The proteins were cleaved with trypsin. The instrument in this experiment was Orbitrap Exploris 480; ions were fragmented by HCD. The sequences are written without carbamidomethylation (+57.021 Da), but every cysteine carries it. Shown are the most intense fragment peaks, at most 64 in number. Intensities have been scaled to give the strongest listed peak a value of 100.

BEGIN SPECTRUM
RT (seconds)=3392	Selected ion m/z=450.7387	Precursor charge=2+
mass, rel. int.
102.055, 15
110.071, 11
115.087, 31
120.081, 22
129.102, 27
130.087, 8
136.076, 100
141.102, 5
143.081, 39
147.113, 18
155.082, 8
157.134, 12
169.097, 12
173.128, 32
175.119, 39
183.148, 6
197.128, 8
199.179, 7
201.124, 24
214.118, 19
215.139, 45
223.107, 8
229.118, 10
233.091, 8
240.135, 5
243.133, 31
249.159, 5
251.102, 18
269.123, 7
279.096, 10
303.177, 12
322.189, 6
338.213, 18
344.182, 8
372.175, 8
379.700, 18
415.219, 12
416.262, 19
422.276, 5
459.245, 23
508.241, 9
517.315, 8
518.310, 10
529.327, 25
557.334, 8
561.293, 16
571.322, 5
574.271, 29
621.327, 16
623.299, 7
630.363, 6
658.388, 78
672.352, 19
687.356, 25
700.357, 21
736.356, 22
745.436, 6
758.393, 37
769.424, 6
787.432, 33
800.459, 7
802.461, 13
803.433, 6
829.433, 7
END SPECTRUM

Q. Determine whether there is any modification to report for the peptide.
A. Negative.

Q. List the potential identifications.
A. AAALDHFR
Conf.: 99%

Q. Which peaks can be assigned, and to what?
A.
- y1, 175.119
- y2, 322.189
- y3, 459.245
- y4, 574.271
- y5, 687.356
- y5(2+), 344.182
- y6, 758.393
- y6(2+), 379.700
- y7, 829.433
- y7(2+), 415.219
- b2, 143.081
- b3, 214.118
- a2, 115.087
- imm. H, 110.071
- imm. F, 120.081